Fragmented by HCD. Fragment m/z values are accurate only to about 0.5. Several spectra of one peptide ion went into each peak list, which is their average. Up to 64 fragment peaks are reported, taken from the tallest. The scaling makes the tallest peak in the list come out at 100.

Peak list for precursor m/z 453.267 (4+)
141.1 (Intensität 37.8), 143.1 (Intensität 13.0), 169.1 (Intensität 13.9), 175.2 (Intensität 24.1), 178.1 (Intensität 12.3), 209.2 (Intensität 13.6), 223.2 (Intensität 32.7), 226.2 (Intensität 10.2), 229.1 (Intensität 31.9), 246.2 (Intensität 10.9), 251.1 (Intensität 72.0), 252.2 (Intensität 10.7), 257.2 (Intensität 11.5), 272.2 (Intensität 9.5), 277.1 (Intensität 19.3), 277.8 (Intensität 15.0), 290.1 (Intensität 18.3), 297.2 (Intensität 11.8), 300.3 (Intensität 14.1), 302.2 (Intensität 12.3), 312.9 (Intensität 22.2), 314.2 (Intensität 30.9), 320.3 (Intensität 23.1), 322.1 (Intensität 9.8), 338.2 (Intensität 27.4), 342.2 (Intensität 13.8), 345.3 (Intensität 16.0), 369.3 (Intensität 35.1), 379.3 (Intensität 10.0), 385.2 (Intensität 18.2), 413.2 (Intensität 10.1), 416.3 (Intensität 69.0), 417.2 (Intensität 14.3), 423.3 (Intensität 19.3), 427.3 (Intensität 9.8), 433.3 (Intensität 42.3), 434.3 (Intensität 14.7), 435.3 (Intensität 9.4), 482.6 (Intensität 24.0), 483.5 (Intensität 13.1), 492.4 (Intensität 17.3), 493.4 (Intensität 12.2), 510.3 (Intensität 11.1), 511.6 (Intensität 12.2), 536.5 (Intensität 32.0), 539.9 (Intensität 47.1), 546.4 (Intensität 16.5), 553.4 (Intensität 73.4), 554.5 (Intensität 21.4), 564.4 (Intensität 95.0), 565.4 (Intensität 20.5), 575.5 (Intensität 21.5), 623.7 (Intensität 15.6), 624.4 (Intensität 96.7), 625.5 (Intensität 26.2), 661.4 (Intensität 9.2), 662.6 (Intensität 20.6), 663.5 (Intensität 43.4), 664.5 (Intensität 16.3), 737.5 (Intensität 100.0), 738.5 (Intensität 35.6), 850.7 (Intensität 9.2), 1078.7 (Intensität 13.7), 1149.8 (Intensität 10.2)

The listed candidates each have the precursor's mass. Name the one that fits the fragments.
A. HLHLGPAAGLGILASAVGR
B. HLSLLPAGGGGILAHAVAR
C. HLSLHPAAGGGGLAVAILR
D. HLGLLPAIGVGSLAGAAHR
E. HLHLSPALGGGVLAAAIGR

Answer B: HLSLLPAGGGGILAHAVAR. Matched ions (b and y): 8 for A, 27 for B, 10 for C, 5 for D and 10 for E.

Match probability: 0.99
Peaks accounted for: [(737.5, "y7"), (624.4, "y6"), (564.4, "b5"), (553.4, "y5"), (251.1, "b2"), (416.3, "y4"), (539.9, "y12²⁺"), (433.3, "b4-H2O"), (738.5, "y7 iso1"), (369.3, "y7²⁺"), (223.2, "a2"), (229.1, "y2-NH3"), (338.2, "b3"), (625.5, "y6 iso1"), (175.2, "y1"), (320.3, "b3-H2O"), (312.9, "y6²⁺"), (575.5, "y13²⁺"), (554.5, "y5 iso1"), (565.4, "b5 iso1"), (423.3, "a4"), (546.4, "b5-H2O"), (345.3, "y3"), (434.3, "b4-H2O iso1"), (417.2, "y4 iso1"), (1078.7, "y12"), (511.6, "y11²⁺"), (246.2, "y2"), (226.2, "b4²⁺"), (1149.8, "y13"), (661.4, "b6"), (850.7, "y8")]